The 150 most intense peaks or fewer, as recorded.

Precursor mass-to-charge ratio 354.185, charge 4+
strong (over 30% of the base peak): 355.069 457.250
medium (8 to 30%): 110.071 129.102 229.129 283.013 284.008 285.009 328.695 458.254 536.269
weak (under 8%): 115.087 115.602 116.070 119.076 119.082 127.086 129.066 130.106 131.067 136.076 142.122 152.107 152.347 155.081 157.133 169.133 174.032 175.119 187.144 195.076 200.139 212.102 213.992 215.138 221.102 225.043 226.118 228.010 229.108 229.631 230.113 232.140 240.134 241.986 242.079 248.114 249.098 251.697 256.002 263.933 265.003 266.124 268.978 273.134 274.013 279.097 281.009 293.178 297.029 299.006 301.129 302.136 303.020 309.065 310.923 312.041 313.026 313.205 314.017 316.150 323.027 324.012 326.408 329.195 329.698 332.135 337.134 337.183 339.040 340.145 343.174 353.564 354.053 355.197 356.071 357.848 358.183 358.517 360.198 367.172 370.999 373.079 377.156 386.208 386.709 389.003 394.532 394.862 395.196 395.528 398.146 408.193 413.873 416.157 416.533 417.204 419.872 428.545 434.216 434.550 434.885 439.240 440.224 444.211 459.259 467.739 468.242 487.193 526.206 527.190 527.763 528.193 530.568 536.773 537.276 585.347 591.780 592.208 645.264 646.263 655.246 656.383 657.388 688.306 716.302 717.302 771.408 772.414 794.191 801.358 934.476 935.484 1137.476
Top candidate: LTQHYDAKPQGR
Confidence: high, 99%
Modifications: none | Theoretical neutral mass: 1412.7161 Da | Bonds covered: 11 of 11 | Order not shown by the fragments: none
Assigned peaks: {"457.250": "y(4)", "229.129": "y(4)++", "536.269": "y(9)++", "458.254": "y(4) M+1", "110.071": "Imm-H", "328.695": "y(6)++", "536.773": "y(9)++ M+1", "467.739": "y(8)++", "357.848": "y(9)+++", "771.408": "y(7)", "434.216": "y(11)+++", "360.198": "y(3)", "416.157": "int HYD", "200.139": "int AK", "301.129": "int HY", "434.550": "y(11)+++ M+1", "656.383": "y(6)", "273.134": "int HY-CO", "468.242": "y(8)++ M+1", "367.172": "int TQH", "187.144": "a(2)", "434.885": "y(11)+++ M+2", "136.076": "Imm-Y", "934.476": "y(8)", "358.183": "y(9)+++ M+1", "229.631": "y(4)++ M+1", "329.195": "y(6)++ M+1", "230.113": "int TQ", "772.414": "y(7) M+1", "935.484": "y(8) M+1", "226.118": "int PQ", "293.178": "y(5)++", "232.140": "y(2)", "459.259": "y(4) M+2", "386.208": "y(7)++", "657.388": "y(6) M+1", "537.276": "y(9)++ M+2", "439.240": "y(4)-H2O", "175.119": "y(1)", "279.097": "int YD", "358.517": "y(9)+++ M+2", "440.224": "y(4)-NH3", "585.347": "y(5)", "343.174": "y(3)-NH3", "329.698": "y(6)++ M+2", "591.780": "y(10)-NH3++", "487.193": "int HYDA", "386.709": "y(7)++ M+1", "527.763": "b(9)++", "266.124": "int QH", "212.102": "int TQ-H2O", "413.873": "b(11)+++", "215.138": "b(2)"}

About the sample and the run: Sample origin: Homo sapiens. MS/MS fragmentation: HCD.